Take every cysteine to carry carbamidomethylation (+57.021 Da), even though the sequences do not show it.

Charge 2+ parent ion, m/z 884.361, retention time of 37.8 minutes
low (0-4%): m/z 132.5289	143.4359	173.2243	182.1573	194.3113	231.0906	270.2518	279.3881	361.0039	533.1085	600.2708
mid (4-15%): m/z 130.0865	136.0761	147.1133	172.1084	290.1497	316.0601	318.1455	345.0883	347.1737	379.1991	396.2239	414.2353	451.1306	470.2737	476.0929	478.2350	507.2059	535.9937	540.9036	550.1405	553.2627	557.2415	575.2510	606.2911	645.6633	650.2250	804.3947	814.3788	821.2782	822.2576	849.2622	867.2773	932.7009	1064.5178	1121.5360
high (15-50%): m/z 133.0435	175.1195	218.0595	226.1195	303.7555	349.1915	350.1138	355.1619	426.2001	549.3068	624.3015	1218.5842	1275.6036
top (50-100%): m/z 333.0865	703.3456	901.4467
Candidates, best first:
1. CGDCGPGYPTPQEAMK (0.99)
Mods: only the fixed ones; Theoretical neutral mass: 1766.7062 Da; Intensity explained: 69%; Backbone bonds with an ion: 13 of 15; Protein: Methanethiol oxidase (SELENBP1, F7CI32); Location: 120-135; Organism: Equus caballus; Neutral mass: 1766.707 Da
Identified fragments: 130.0865 y(1)-NH3 | 133.0435 a(1) | 136.0761 Y immonium | 147.1133 y(1) | 218.0595 b(2) | 226.1195 PQ internal | 318.1455 PGY internal | 333.0865 b(3) | 349.1915 y(3) | 355.1619 PQE internal | 426.2001 PQEA internal | 478.2350 y(4) | 550.1405 b(5) | 553.2627 PTPQE internal | 557.2415 PQEAM internal | 606.2911 y(5) | 624.3015 PTPQEA internal | 703.3456 y(6) | 804.3947 y(7) | 849.2622 b(8)-H2O | 867.2773 b(8) | 901.4467 y(8) | 1064.5178 y(9) | 1121.5360 y(10) | 1218.5842 y(11) | 1275.6036 y(12)

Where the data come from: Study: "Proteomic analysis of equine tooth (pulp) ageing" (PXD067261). The material is from Equus caballus. Experimental condition: material: dental pulp of cheek tooth; extract: guanidine hydrochloride extract. Digestion of the proteins employed trypsin. Instrument: Q Exactive HF.